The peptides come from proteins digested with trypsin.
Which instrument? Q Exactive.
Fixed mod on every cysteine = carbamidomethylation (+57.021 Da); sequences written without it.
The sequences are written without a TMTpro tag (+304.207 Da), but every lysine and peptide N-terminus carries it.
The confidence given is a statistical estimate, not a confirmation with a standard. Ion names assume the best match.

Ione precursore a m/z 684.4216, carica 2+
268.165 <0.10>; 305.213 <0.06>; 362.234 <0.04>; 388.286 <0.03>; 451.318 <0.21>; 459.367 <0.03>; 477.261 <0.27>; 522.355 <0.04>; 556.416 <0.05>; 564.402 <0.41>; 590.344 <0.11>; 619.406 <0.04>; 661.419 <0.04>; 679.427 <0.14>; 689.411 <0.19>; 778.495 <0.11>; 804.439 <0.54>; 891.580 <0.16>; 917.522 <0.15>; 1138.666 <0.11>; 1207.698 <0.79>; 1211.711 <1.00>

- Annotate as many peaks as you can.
  cleaved tag = 305.213, b1 = 362.234, y1 = 451.318, b2 = 477.261, y2 = 564.402, b3 = 590.344, y3-H2O = 661.419, y3 = 679.427, b4 = 689.411, y4 = 778.495, b5 = 804.439, y5 = 891.580, b6 = 917.522

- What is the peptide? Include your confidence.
  * GDIVDIK [99%]

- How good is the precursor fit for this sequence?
  The computed m/z is 684.4231; the error is therefore -2.2 ppm.

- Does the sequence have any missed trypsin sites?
  It has none.